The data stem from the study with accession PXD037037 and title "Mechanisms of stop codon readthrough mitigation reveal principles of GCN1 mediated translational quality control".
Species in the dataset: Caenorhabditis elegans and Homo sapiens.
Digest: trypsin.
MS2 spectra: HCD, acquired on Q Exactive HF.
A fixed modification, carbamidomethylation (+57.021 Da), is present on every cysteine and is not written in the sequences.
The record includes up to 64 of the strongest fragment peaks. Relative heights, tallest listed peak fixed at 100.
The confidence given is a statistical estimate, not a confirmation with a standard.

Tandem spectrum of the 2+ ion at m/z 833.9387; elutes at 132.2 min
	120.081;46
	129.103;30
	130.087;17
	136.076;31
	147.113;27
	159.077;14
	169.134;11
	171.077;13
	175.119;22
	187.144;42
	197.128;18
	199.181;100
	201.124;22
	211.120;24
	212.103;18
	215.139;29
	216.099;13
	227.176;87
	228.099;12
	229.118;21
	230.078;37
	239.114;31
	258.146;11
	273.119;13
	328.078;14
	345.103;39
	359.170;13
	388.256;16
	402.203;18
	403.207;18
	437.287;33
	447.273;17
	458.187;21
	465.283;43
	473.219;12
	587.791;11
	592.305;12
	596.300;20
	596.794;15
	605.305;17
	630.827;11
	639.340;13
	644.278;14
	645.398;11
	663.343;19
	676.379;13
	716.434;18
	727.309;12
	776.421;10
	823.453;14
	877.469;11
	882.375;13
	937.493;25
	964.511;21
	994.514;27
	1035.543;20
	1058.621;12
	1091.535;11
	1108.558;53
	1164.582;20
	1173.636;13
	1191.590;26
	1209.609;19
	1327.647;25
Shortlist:
  GTSTFDGTAIASAVLQK (0.90)
Formula: C72H119N19O26 | Theoretical neutral mass: 1665.8574 Da | Mass error: +3.3 ppm | Explained intensity: 16% | Cleavages seen: 7 of 16 | Protein match: DNA mismatch repair protein (msh-6, Q9N3T8) | Organism: Caenorhabditis elegans | Residues whose order the peaks leave open: G1-T2, S3-F5, G7-I10, S12-V14, L15-Q16
Annotated peaks: 147.113: y1+; 388.256: y3+; 645.398: y6+; 716.434: y7+; 1058.621: y11+; 1173.636: y12+; 159.077: b2+; 129.103: y1-H2O+; 130.087: y1-NH3+; 258.146: y2-NH3+; 228.099: b3-H2O+; 120.081: immonium F